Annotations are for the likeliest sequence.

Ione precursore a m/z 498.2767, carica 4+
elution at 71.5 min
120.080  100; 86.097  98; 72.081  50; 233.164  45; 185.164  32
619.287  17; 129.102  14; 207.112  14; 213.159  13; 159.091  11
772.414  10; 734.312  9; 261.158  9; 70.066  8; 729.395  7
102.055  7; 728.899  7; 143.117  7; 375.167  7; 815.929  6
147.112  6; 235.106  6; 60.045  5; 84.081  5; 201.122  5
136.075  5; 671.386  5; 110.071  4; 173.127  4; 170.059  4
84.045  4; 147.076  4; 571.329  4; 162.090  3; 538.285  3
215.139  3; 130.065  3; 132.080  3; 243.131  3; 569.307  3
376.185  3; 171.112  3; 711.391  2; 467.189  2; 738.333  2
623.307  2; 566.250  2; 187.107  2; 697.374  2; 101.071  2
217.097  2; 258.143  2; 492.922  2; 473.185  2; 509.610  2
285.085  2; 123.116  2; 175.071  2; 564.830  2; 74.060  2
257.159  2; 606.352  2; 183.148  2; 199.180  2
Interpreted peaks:
147.112: y1 +K
74.060: y1^2
569.307: y4 +FFQ
564.830: y9^2
671.386: y12^2 +GGV
728.899: y13^2 +N(deam)
772.414: y14^2 +S
815.929: y15^2 +S
213.159: b2 +VL
711.391: b14^2
129.102: y1-H2O
257.159: y2-H2O
258.143: y2-NH3
185.164: a2
147.076: int SS-CO
175.071: int SS
207.112: int FS-CO
217.097: int FS-H2O
233.164: int LF-CO
235.106: int FS
261.158: int LF
60.045: S immonium
72.081: V immonium
84.045: Q-NH3 immonium
84.081: K-NH3 immonium
86.097: L/I immonium
101.071: Q immonium
120.080: F immonium
729.395: y13^2 M+1
Call: VLFSSN(deam)GGVVKGFKFFQK
Probability: 90%
Modifications: deamidation on N6; Formula: C96H144N22O24; Cleavages seen: 8 of 17; Measured neutral mass: 1989.078 Da

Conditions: The sample under study is from Homo sapiens. Conditions of this sample: strain: U2OS; material: cells; method: SILAC labelling, Q Exactive. Peptides were generated by digestion with trypsin. Ions fragmented via HCD.